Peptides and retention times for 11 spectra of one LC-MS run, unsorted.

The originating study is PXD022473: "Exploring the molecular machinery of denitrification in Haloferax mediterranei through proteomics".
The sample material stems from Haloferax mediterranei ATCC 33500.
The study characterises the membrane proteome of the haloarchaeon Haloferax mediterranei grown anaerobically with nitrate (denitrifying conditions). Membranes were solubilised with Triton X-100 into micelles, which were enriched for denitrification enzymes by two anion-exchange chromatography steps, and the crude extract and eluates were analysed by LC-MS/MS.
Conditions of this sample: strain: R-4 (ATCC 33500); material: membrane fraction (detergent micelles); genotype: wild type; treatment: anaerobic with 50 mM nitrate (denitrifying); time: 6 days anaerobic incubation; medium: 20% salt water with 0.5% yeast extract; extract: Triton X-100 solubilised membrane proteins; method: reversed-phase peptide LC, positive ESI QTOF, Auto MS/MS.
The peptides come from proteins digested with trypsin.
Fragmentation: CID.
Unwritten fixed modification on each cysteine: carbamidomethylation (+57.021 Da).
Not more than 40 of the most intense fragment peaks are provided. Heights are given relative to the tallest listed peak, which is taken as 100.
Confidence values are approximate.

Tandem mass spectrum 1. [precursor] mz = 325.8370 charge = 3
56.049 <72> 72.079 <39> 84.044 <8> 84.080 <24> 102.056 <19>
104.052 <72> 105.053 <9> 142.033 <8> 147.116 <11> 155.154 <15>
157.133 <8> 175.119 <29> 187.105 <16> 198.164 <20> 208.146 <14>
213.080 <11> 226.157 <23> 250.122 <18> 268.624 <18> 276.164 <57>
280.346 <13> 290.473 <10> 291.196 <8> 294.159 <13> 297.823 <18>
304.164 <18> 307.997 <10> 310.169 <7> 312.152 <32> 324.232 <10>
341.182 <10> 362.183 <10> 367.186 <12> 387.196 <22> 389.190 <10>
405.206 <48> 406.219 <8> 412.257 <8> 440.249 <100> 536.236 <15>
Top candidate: KPDVMETR (confidence 99%)
Assigned peaks: 175.119 = y(1) | 276.164 = y(2) | 405.206 = y(3) | 268.624 = y(4)(2+) | 226.157 = b(2) | 341.182 = b(3) | 440.249 = b(4) | 387.196 = y(3)-H2O | 208.146 = b(2)-H2O | 412.257 = a(4) | 312.152 = internal PDV | 72.079 = V immonium | 84.044 = E-H2O immonium | 84.080 = K-NH3 immonium | 102.056 = E immonium | 104.052 = M immonium
Eluted at 14.1 min

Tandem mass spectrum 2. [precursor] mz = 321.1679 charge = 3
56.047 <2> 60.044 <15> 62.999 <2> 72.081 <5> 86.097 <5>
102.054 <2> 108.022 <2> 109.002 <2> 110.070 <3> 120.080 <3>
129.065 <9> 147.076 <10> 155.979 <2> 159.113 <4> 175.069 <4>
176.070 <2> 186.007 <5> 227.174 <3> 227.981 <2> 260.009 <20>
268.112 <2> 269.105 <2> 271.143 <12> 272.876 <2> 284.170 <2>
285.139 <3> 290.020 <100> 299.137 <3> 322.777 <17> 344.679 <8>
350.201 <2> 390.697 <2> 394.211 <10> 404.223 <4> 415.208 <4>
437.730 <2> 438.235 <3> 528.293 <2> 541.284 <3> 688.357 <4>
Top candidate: SSVFHGTAR (confidence 99%)
Assigned peaks: 404.223 = y(4) | 541.284 = y(5) | 271.143 = y(5)(2+) | 688.357 = y(6) | 344.679 = y(6)(2+) | 394.211 = y(7)(2+) | 437.730 = y(8)(2+) | 175.069 = b(2) | 299.137 = b(6)-H2O(2+) | 60.044 = a(1) | 147.076 = a(2) | 72.081 = V immonium | 110.070 = H immonium | 120.080 = F immonium
Eluted at 14.2 min

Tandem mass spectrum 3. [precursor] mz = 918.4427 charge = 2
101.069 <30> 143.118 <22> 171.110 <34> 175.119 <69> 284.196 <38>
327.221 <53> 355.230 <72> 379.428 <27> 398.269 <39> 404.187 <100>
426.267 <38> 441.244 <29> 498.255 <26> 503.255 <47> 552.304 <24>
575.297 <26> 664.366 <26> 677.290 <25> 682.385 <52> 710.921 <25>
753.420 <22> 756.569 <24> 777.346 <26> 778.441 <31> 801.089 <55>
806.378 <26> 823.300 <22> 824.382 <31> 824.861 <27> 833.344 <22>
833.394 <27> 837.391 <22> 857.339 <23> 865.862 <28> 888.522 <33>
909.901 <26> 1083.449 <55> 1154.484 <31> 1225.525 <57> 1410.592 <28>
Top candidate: AVLAAGQAAGECYAVNDR (confidence 99%)
Assigned peaks: 175.119 = y(1) | 404.187 = y(3) | 503.255 = y(4) | 1083.449 = y(9) | 1154.484 = y(10) | 1225.525 = y(11) | 677.290 = y(12)(2+) | 1410.592 = y(13) | 833.394 = y(16)(2+) | 171.110 = b(2) | 284.196 = b(3) | 355.230 = b(4) | 426.267 = b(5) | 682.385 = b(8) | 753.420 = b(9) | 824.382 = y(16)-H2O(2+) | 824.861 = y(16)-NH3(2+) | 664.366 = b(8)-H2O | 143.118 = a(2) | 101.069 = Q immonium
Eluted at 46.0 min

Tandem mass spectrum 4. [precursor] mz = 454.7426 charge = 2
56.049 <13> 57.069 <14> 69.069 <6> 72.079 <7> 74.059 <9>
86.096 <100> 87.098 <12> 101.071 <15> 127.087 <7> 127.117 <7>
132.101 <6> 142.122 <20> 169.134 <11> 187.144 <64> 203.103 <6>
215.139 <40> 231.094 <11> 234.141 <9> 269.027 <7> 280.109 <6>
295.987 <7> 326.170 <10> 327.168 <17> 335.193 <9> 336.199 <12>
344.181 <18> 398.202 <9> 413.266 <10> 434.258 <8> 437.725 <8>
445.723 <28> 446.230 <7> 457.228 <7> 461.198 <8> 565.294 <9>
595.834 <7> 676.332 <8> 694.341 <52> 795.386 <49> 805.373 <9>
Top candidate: ITEMVTSK (confidence 99%)
Assigned peaks: 234.141 = y(2) | 335.193 = y(3) | 434.258 = y(4) | 565.294 = y(5) | 694.341 = y(6) | 795.386 = y(7) | 398.202 = y(7)(2+) | 215.139 = b(2) | 344.181 = b(3) | 676.332 = y(6)-H2O | 326.170 = b(3)-H2O | 187.144 = a(2) | 446.230 = precursor-NH3(2+) | 72.079 = V immonium | 74.059 = T immonium | 86.096 = L/I immonium | 87.098 = L/I immonium iso1
Eluted at 23.6 min

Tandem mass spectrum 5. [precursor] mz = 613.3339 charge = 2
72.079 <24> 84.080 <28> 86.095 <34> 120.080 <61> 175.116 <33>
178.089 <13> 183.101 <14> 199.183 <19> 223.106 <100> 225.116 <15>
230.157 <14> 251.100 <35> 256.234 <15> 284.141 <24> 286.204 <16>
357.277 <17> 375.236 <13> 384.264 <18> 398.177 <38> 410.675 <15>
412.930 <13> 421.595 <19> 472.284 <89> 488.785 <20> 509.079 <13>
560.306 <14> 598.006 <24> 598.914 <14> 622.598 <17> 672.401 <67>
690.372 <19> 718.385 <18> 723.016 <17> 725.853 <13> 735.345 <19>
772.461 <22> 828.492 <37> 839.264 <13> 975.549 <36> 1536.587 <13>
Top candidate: SYFGVSIPSLR (confidence 99%)
Assigned peaks: 175.116 = y(1) | 375.236 = y(3) | 472.284 = y(4) | 672.401 = y(6) | 828.492 = y(8) | 975.549 = y(9) | 251.100 = b(2) | 398.177 = b(3) | 223.106 = a(2) | 72.079 = V immonium | 86.095 = L/I immonium | 120.080 = F immonium
Eluted at 83.6 min

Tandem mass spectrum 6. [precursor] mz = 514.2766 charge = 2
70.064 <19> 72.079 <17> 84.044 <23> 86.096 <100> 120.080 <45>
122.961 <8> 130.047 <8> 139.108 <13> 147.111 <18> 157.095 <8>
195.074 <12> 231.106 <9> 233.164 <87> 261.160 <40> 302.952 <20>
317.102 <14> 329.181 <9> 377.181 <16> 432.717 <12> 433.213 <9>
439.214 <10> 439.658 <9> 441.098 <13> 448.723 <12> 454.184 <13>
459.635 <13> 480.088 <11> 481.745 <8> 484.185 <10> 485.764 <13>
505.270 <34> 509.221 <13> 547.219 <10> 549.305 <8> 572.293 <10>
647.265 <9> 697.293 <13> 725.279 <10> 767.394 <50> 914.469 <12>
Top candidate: IFTQVYEK (confidence 95%)
Assigned peaks: 147.111 = y(1) | 439.214 = y(3) | 767.394 = y(6) | 914.469 = y(7) | 261.160 = b(2) | 448.723 = y(7)-H2O(2+) | 233.164 = a(2) | 505.270 = precursor-H2O(2+) | 329.181 = internal TQV | 377.181 = internal FTQ | 72.079 = V immonium | 84.044 = E-H2O immonium | 86.096 = L/I immonium | 120.080 = F immonium
Eluted at 41.1 min

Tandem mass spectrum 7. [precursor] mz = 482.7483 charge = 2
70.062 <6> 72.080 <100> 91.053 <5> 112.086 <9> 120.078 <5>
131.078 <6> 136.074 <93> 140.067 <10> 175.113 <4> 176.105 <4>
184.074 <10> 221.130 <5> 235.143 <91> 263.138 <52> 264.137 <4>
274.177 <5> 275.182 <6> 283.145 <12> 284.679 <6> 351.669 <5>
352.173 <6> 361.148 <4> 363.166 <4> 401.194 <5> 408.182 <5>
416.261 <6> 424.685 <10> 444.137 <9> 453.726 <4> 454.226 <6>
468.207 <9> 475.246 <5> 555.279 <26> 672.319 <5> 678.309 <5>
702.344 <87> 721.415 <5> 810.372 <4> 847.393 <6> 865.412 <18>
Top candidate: VYFTGSYK (confidence 90%)
Assigned peaks: 454.226 = y(4) | 555.279 = y(5) | 702.344 = y(6) | 865.412 = y(7) | 263.138 = b(2) | 847.393 = y(7)-H2O | 235.143 = a(2) | 72.080 = V immonium | 136.074 = Y immonium
Eluted at 38.4 min

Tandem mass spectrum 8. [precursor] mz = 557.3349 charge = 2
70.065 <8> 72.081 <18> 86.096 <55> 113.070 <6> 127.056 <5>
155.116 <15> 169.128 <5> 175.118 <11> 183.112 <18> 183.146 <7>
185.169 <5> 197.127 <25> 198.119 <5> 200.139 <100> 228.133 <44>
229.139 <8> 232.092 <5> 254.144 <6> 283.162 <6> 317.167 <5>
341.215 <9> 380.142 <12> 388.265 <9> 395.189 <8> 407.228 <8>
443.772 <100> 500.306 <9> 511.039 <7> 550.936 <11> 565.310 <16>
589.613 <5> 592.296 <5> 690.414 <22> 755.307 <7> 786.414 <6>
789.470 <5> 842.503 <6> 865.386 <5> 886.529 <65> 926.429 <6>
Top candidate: NLPVTTTVLR (confidence 99%)
Assigned peaks: 175.118 = y(1) | 690.414 = y(6) | 789.470 = y(7) | 886.529 = y(8) | 443.772 = y(8)(2+) | 500.306 = y(9)(2+) | 228.133 = b(2) | 407.228 = b(4)-NH3 | 200.139 = a(2) | 197.127 = internal PV | 70.065 = P immonium | 72.081 = V immonium | 86.096 = L/I immonium
Eluted at 57.9 min

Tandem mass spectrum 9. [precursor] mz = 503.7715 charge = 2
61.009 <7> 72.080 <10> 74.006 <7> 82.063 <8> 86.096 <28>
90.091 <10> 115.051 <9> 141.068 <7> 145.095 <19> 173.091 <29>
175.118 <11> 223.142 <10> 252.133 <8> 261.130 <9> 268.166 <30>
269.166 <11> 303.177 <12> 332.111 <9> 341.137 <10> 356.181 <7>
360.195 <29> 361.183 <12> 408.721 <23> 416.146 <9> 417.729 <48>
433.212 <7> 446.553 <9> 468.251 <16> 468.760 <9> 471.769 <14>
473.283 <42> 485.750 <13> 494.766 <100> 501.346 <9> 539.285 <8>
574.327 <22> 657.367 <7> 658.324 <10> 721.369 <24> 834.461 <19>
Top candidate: ATLM[Oxidation]TLGQR (confidence 99%)
Assigned peaks: 175.118 = y(1) | 303.177 = y(2) | 360.195 = y(3) | 473.283 = y(4) | 574.327 = y(5) | 721.369 = y(6) | 361.183 = y(6)(2+) | 834.461 = y(7) | 417.729 = y(7)(2+) | 468.251 = y(8)(2+) | 173.091 = b(2) | 433.212 = b(4) | 657.367 = y(6)-CH4SO | 408.721 = y(7)-H2O(2+) | 268.166 = b(3)-H2O | 145.095 = a(2) | 471.769 = precursor-CH4SO(2+) | 494.766 = precursor-H2O(2+) | 86.096 = L/I immonium
Eluted at 31.4 min

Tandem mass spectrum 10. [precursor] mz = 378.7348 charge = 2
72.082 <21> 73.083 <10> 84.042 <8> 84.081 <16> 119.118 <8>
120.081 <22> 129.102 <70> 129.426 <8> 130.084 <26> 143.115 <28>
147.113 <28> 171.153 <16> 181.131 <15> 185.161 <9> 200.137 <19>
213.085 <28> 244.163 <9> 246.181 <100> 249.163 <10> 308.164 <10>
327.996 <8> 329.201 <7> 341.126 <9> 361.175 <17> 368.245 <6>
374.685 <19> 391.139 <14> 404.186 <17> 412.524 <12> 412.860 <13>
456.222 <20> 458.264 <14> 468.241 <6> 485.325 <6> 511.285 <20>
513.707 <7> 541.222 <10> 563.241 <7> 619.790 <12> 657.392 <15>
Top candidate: VAKPDVK (confidence 95%)
Assigned peaks: 147.113 = y(1) | 246.181 = y(2) | 458.264 = y(4) | 657.392 = y(6) | 329.201 = y(6)(2+) | 511.285 = b(5) | 129.102 = y(1)-H2O | 130.084 = y(1)-NH3 | 72.082 = V immonium | 84.081 = K-NH3 immonium
Eluted at 45.6 min

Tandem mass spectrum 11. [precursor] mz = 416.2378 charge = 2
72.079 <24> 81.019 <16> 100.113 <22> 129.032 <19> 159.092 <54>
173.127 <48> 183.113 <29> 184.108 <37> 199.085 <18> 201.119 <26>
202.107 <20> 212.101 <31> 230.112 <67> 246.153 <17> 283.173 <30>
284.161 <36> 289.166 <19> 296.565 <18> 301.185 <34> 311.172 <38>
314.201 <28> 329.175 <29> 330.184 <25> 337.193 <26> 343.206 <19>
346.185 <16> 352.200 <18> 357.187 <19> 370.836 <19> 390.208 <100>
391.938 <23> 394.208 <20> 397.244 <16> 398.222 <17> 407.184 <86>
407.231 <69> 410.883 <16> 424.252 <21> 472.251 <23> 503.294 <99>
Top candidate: GATVLTGGR (confidence 99%)
Assigned peaks: 289.166 = y(3) | 390.208 = y(4) | 503.294 = y(5) | 230.112 = b(3) | 343.206 = y(7)-H2O(2+) | 212.101 = b(3)-H2O | 311.172 = b(4)-H2O | 424.252 = b(5)-H2O | 407.231 = precursor-H2O(2+) | 72.079 = V immonium
Eluted at 21.6 min